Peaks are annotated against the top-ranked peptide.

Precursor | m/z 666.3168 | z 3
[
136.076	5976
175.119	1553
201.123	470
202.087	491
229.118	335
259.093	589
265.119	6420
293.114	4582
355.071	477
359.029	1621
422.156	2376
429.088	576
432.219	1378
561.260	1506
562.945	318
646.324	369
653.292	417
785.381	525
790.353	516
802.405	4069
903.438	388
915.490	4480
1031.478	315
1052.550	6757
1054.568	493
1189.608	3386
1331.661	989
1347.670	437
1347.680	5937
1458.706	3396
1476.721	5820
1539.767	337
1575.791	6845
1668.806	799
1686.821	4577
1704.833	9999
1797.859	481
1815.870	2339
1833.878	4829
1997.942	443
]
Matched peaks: 175.119 is y1 | 432.219 is y4 | 561.260 is y5 | 802.405 is y7 | 915.490 is y8 | 1052.550 is y9 | 1189.608 is y10 | 1347.680 is y12 | 1476.721 is y13 | 1575.791 is y14 | 1704.833 is y15 | 1833.878 is y16 | 293.114 is b2 | 422.156 is b3 | 785.381 is y7-NH3 | 1458.706 is y13-H2O | 1686.821 is y15-H2O | 1815.870 is y16-H2O | 653.292 is b11-H2O^2 | 265.119 is a2 | 201.123 is internal EV-CO | 229.118 is internal EV | 259.093 is internal EE | 136.076 is Y immonium
Peptide call: YEEVEGTHHIQLEAADR - firm, 99%
Calculated monoisotopic mass: 1995.9286 Da; Precursor mass error: -0.0 ppm; Source protein: Probable serine hydrolase (LOC113498527, A0A7E5W1G3); Position in protein: 287-303; Species: Trichoplusia ni; Stretches of unproven order: G6-T7, Q11-L12, A14-D16

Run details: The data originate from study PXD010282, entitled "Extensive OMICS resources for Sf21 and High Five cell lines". Organisms in this study: Spodoptera frugiperda and Trichoplusia ni. The sample: strain: High Five; material: cells; extract: tryptic peptides, high pH reversed-phase prefractionated; method: MaxQuant Andromeda peak list, HCD FTMS. Digestion protease: trypsin. Fragments with a clear isotope pattern were recalculated as singly charged ions.